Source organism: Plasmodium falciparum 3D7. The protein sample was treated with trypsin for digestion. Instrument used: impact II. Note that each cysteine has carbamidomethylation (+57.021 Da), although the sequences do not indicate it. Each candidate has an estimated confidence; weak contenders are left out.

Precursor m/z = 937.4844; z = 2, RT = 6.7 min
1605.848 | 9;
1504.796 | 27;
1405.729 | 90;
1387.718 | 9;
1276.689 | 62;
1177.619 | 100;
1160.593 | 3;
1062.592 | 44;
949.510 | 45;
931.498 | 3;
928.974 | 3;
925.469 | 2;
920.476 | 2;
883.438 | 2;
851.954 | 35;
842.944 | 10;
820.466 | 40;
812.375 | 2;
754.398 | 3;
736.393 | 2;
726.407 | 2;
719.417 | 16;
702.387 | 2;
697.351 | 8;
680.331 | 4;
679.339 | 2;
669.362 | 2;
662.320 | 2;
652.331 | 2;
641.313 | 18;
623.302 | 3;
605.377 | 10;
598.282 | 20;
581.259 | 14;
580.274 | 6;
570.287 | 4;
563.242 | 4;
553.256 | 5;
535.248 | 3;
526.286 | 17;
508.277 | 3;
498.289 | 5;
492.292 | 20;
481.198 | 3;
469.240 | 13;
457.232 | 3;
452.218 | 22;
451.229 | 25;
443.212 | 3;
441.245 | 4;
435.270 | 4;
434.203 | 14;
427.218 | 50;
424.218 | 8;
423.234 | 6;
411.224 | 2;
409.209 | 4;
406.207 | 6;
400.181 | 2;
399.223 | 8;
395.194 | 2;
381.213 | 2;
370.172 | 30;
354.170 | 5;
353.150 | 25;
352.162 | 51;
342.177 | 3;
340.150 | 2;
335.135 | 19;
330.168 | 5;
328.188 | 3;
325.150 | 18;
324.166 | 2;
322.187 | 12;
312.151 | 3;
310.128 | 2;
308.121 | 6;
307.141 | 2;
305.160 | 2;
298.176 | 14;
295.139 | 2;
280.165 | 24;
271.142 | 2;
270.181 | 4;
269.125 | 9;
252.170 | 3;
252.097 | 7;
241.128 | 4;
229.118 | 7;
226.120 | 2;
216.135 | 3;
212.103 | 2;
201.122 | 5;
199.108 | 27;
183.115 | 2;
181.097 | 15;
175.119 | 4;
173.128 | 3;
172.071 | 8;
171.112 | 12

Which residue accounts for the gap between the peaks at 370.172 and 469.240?
The difference is 99.068, which corresponds to valine (V), residue mass 99.068.

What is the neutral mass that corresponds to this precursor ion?
Neutral mass = 2 × (m/z − 1.00728) = 1872.954 Da.

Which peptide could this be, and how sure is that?
GNPTVEVDLETNLGIFR (99%)

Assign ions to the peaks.
internal LG 171.112; b2 172.071; internal TV-CO 173.128; y1 175.119; internal PT-H2O 181.097; internal PT 199.108; internal TV 201.122; internal NP 212.103; internal VE 229.118; a3 241.128; b3-NH3 252.097; b3 269.125; internal PTV-H2O 280.165; internal PTV 298.176; y2-NH3 305.160; y2 322.187; internal VEV 328.188; a4 342.177; b4-H2O 352.162; b4 370.172; internal PTVE 427.218; y3 435.270; a5 441.245; internal VEVD 443.212; b5-H2O 451.229; b5-NH3 452.218; internal EVDL 457.232; b5 469.240; y4 492.292; internal PTVEV 526.286; a6 570.287; b6-H2O 580.274; b6-NH3 581.259; b6 598.282; y5 605.377; internal PTVEVD 641.313; b7-H2O 679.339; b7 697.351; y6-NH3 702.387; y6 719.417; b8 812.375; y7 820.466; y15-H2O^2+ 842.944; y15^2+ 851.954; b9 925.469; prec-NH3^2+ 928.974; y8-H2O 931.498; y8 949.510; y9 1062.592; y10-NH3 1160.593; y10 1177.619; y11 1276.689; y12-H2O 1387.718; y12 1405.729; y13 1504.796; y14 1605.848

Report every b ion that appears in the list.
b2, b3, b4, b5, b6, b7, b8 and b9.

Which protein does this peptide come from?
Enolase (ENO, Q8IJN7), residues 18 to 34.

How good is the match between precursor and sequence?
The deviation from the calculated m/z of 937.4863 is -2.1 ppm.

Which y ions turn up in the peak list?
y1, y2, y3, y4, y5, y6, y7, y8, y9, y10, y11, y12, y13, y14 and y15.